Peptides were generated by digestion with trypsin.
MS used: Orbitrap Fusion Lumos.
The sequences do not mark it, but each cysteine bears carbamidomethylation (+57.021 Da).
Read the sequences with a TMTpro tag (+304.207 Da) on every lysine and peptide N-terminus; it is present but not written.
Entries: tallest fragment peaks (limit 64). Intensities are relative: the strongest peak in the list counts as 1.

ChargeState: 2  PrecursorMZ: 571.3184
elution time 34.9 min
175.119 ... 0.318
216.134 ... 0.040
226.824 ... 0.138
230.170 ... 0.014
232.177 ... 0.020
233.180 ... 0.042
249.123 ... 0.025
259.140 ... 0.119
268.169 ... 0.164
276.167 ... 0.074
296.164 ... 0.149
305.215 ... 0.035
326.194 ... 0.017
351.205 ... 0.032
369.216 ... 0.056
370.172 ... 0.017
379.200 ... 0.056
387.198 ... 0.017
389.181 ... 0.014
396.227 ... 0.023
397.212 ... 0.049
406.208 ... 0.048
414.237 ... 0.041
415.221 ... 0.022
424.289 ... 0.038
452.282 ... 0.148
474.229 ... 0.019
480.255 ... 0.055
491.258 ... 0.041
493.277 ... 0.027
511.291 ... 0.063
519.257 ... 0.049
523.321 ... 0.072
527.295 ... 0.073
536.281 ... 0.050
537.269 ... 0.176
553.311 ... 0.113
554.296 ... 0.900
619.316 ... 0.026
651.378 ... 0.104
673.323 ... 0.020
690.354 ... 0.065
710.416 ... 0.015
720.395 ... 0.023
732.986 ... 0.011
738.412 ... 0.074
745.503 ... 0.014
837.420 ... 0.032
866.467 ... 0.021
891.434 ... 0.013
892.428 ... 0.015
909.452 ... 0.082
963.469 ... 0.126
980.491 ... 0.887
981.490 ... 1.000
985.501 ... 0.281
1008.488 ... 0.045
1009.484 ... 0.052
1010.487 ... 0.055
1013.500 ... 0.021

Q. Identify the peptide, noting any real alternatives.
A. FAQSQTR
Est. probability: 99%

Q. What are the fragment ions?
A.
ion	m/z
y(1)+	175.119
y(2)+	276.167
y(4)+	491.258
y(5)+	619.316
y(6)+	690.354
b(1)+	452.282
b(2)+	523.321
b(3)+	651.378
b(4)+	738.412
b(5)+	866.467
y(2)-NH3+	259.140
y(3)-NH3+	387.198
y(4)-NH3+	474.229
y(6)-NH3+	673.323
b(4)-H2O+	720.395
a(1)+	424.289
a(4)+	710.416
cleaved tag	305.215

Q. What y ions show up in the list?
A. y1, y2, y4, y5 and y6.

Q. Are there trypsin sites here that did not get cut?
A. Zero missed sites.

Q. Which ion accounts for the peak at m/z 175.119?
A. For m/z 175.119, the assignment is y(1)+: the last residue (R), charge 1+.